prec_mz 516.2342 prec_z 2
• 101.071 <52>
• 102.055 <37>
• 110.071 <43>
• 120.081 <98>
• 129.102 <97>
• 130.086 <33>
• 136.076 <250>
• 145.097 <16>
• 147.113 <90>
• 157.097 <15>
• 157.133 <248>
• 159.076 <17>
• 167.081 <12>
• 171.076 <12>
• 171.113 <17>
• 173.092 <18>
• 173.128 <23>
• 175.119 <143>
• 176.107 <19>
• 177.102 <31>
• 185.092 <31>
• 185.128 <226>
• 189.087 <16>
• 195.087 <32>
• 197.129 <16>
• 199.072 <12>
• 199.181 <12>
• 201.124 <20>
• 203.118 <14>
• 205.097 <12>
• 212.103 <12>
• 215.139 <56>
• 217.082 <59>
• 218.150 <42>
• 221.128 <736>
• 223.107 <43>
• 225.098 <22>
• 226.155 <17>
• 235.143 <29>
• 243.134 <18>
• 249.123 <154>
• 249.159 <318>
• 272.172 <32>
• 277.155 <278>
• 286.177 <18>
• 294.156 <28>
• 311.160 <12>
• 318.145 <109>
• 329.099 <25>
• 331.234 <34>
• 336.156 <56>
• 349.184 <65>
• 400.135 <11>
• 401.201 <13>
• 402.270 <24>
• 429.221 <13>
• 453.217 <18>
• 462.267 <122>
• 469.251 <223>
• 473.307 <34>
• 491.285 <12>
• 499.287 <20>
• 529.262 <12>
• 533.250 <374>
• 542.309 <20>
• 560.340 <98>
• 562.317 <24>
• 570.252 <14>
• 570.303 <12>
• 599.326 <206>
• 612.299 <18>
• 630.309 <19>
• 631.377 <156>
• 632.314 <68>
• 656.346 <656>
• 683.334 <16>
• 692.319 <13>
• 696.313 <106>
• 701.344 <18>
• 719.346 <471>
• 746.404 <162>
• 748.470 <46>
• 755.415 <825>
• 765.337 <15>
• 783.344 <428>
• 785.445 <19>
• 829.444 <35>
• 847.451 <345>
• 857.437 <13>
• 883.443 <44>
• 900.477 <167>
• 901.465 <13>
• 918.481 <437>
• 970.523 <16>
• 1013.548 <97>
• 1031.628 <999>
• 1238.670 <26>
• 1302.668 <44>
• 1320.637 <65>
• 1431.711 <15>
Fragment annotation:
120.081  F immonium
136.076  Y immonium
175.119  y1
221.128  a2
249.123  b2
318.145  b3-H2O
336.156  b3
469.251  y4-CH4SO
533.250  y4
632.314  y5-CH4SO
696.313  y5
719.346  y6-CH4SO
765.337  y6-H2O
783.344  y6
Best candidate: TFSYPNM[Oxidation]R - 0.98
Mods: oxidation on M7
Chemical formula: C45H66N12O14S
Calculated monoisotopic mass: 1030.4542 Da
Error: -0.4 ppm
Explained intensity: 31%
Bonds covered: 4 of 7
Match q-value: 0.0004
Precursor neutral mass: 1030.454 Da
Order not fixed by the main ion series: T1-F2, P5-M7

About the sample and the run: The origin of the sample is Nicotiana benthamiana. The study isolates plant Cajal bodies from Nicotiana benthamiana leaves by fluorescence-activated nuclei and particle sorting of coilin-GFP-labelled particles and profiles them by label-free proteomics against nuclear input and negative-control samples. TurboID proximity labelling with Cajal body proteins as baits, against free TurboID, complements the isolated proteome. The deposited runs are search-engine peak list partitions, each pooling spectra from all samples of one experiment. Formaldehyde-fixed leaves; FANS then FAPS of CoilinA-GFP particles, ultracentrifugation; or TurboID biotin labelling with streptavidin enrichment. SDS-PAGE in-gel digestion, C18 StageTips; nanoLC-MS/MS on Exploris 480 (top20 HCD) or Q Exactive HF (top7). Recorded for this sample: material: leaf nuclear fractions and isolated Cajal bodies; extract: fluorescence-activated sorted nuclei and particles, crosslink reversed; method: label-free, Orbitrap Exploris 480, top20 HCD; pooled peak list. Protein digestion was performed with trypsin. Multiply charged fragments may be listed at their singly charged m/z, since the data were charge-deconvoluted.